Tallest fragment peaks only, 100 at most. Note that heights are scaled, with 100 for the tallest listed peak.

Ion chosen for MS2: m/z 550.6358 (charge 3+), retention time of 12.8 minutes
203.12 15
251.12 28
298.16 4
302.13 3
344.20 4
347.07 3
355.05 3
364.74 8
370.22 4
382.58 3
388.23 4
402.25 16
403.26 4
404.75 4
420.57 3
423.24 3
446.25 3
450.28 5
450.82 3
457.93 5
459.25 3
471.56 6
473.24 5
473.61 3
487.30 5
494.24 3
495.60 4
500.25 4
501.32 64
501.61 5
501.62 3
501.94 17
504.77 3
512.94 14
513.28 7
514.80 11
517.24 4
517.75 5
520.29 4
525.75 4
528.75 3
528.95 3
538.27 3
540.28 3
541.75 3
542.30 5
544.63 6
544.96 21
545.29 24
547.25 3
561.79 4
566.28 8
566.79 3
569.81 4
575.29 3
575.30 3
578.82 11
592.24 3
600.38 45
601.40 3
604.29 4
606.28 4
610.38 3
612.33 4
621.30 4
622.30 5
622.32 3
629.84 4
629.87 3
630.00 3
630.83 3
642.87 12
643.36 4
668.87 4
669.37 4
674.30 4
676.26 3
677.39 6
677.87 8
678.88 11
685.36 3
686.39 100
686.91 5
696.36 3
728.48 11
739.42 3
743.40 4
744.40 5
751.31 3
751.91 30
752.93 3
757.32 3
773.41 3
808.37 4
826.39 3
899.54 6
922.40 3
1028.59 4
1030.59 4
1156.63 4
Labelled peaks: 402.25 is y3; 501.32 is y4; 600.38 is y5; 728.48 is y6; 364.74 is y6++; 899.54 is y8; 450.28 is y8++; 1028.59 is y9; 514.80 is y9++; 1156.63 is y10; 578.82 is y10++; 642.87 is y11++; 686.39 is y12++; 457.93 is y12+++; 751.91 is y13++; 501.61 is y13+++; 494.24 is b4; 622.30 is b5; 808.37 is b7; 922.40 is b8; 525.75 is b9++; 575.29 is b10++; 569.81 is y10-H2O++; 677.39 is y12-H2O++; 677.87 is y12-NH3++; 743.40 is y13-NH3++; 604.29 is b5-H2O; 517.24 is b9-NH3++; 566.28 is b10-H2O++; 251.12 is a2; 544.63 is parent-H2O+++; 544.96 is parent-NH3+++; 370.22 is internal VNR; 473.24 is internal SKQE; 545.29 is parent-NH3+++ isotope
Putative IDs:
- FMSKQEGNKVVNRL, probability 99%
Chemical formula: C71H120N22O21S | Monoisotopic mass: 1648.8719 Da | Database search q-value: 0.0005 | Residues whose order the peaks leave open: N12-L14

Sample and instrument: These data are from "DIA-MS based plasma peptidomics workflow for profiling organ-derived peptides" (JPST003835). The sample material stems from Mus musculus. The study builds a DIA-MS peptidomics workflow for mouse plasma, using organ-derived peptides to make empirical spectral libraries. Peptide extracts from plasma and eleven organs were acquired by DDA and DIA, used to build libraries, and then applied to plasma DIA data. The sample: material: plasma; extract: endogenous peptide extract. Data were acquired on peptides that had not been treated with a protease. For these measurements the instrument was timsTOF HT.